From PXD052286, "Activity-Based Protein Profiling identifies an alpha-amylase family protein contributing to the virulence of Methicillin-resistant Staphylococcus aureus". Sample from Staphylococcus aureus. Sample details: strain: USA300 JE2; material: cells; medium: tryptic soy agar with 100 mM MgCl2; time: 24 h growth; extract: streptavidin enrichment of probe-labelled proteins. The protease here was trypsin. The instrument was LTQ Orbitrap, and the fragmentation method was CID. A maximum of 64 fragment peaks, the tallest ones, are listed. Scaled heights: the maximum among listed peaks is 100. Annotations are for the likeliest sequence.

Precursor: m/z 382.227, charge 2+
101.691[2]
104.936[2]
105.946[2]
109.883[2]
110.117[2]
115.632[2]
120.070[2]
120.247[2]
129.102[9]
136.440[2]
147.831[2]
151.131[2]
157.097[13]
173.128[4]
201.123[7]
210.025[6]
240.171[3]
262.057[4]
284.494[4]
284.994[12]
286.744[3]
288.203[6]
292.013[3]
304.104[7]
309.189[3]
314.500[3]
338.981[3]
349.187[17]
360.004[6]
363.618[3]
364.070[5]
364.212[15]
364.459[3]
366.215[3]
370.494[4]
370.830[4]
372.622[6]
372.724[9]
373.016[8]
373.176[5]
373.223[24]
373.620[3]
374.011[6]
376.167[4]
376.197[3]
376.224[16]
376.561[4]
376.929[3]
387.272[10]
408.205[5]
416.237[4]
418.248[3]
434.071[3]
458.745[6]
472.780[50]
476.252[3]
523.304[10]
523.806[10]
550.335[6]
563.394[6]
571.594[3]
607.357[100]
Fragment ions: 129.102 a2, 157.097 b2, 288.203 y2, 373.223 p-H2O^2+, 376.224 int. YVI, 387.272 y3, 476.252 b5, 550.335 y4, 607.357 y5
Rank 1: GVGYVIR
Confidence: high
Lower-ranked matches: none close
Mods: none
Molecular formula: C35H58N10O9
Calculated monoisotopic mass: 762.4388 Da
Intensity explained: 39%
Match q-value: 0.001
Protein match: Response regulator ArlR (arlR, P0C000)
Location: 213-219